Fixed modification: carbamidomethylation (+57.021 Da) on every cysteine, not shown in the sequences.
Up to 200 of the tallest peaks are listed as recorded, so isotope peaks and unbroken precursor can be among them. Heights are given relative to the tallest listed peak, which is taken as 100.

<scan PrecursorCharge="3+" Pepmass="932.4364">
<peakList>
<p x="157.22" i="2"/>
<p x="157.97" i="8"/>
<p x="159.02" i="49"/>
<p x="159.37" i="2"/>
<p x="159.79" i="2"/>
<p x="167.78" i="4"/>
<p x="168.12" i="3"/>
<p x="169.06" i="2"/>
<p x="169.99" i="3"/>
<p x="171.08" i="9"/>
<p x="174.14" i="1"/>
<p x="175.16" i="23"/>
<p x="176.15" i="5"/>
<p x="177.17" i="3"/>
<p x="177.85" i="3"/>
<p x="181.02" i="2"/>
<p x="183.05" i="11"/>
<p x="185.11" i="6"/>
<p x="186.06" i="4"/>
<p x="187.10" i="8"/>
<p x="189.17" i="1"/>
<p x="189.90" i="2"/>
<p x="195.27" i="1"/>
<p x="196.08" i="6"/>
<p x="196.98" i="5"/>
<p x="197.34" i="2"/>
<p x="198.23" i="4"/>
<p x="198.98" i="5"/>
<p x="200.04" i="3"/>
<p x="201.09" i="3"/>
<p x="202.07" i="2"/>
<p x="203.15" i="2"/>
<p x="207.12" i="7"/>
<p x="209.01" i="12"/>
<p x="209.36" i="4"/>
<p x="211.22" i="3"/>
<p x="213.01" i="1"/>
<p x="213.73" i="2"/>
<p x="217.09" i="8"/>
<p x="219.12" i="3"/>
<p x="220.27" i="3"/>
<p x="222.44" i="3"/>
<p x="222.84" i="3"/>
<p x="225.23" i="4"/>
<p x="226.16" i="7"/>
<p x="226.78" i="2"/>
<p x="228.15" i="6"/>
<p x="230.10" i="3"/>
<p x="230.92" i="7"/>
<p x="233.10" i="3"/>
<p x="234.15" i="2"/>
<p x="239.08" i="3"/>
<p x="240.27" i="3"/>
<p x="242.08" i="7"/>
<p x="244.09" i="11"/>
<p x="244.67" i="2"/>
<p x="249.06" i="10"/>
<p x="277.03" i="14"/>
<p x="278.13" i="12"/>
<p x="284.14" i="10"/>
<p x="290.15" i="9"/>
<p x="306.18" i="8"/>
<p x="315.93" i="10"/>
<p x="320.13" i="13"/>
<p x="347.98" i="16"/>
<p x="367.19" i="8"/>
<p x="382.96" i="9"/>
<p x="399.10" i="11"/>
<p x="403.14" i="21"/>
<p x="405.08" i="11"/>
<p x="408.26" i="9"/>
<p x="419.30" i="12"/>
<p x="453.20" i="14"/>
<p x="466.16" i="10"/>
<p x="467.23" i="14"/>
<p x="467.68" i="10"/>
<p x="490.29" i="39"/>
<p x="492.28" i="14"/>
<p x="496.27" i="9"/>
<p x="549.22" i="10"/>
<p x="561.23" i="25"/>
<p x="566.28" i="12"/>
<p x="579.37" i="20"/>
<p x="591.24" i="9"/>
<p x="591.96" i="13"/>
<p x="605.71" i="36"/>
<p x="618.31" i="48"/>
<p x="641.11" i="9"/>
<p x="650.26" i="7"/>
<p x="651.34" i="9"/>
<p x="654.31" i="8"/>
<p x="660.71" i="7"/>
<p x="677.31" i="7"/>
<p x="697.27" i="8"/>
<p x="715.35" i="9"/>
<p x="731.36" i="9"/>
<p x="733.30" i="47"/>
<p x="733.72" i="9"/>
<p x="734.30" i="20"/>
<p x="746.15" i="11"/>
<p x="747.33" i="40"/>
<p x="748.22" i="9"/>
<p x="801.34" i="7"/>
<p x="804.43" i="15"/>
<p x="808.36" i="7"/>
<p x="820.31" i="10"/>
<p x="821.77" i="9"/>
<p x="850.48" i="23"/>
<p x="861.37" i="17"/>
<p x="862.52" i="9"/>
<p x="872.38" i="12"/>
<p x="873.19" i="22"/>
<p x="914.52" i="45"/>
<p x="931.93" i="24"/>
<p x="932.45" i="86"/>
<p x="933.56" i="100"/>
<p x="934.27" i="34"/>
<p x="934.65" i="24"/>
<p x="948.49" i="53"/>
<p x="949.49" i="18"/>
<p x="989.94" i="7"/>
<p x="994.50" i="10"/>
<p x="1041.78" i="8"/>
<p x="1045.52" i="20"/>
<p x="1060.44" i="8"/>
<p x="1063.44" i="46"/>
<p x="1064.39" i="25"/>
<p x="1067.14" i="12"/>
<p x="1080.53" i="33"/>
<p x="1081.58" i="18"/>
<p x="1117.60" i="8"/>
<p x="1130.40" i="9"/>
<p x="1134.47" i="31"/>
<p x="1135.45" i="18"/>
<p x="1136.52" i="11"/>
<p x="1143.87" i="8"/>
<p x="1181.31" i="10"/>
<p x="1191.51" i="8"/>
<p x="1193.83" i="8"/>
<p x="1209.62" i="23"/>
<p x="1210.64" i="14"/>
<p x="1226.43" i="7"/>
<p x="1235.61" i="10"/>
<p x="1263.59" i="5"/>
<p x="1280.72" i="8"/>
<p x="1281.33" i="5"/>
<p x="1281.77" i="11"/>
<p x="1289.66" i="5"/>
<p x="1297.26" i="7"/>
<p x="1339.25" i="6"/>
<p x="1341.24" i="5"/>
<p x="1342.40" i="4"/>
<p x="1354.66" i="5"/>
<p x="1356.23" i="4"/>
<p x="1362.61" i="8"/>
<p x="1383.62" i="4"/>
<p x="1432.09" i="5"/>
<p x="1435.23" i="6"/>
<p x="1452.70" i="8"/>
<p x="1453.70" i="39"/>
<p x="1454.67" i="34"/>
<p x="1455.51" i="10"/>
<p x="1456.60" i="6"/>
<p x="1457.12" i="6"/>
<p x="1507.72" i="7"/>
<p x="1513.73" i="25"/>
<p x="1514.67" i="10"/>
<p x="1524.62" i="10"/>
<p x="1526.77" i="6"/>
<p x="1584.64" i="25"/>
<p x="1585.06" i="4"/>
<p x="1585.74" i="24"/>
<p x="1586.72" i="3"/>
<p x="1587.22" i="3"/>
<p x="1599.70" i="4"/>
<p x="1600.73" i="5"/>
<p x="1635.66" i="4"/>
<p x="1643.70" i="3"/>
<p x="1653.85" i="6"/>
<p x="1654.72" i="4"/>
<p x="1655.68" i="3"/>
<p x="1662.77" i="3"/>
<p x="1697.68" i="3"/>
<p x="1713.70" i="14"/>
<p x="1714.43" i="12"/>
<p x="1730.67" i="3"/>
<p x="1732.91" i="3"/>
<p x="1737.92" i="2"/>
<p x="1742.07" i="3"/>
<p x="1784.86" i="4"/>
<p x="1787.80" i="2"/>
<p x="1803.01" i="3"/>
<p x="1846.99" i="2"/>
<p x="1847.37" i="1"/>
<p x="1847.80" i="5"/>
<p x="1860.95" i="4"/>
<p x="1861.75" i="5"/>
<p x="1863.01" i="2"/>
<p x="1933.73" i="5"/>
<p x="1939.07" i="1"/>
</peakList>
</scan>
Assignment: IGIAHSPAWFEAH[Oxidation]DLADSQDGASIDR
Posterior probability: 70%
Other candidates: IGIAHSPAW[Oxidation]FEAHDLADSQDGASIDR (15%)
These differ only in where the modification sits.
Ions assigned (top candidate): 159.02 = immonium W; 171.08 = b2; 175.16 = y1; 284.14 = b3; 290.15 = y2; 367.19 = y7++; 403.14 = y3; 467.23 = b9++; 490.29 = y4; 492.28 = b5; 561.23 = y5; 579.37 = b6; 618.31 = y6; 715.35 = y7-H2O; 733.30 = y7; 747.33 = b8; 748.22 = b8 isotope; 861.37 = y8; 862.52 = y8 isotope; 948.49 = y9; 949.49 = y9 isotope; 1060.44 = y19++; 1063.44 = y10; 1064.39 = y10 isotope; 1080.53 = b10; 1081.58 = b10 isotope; 1134.47 = y11; 1135.45 = y11 isotope; 1209.62 = b11; 1210.64 = b11 isotope; 1280.72 = b12; 1362.61 = y13; 1697.68 = y16-H2O; 1732.91 = b16; 1847.80 = b17

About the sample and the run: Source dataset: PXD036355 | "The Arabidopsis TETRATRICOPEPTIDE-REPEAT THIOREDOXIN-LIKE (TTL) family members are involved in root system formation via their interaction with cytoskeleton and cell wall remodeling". The material is from Arabidopsis thaliana. The sample: material: seedlings (2-week-old); extract: anti-GFP immunoprecipitate. Digestion enzyme: trypsin. Instrument of acquisition: Orbitrap Fusion. The fragment scans are low resolution (about ±0.5 m/z).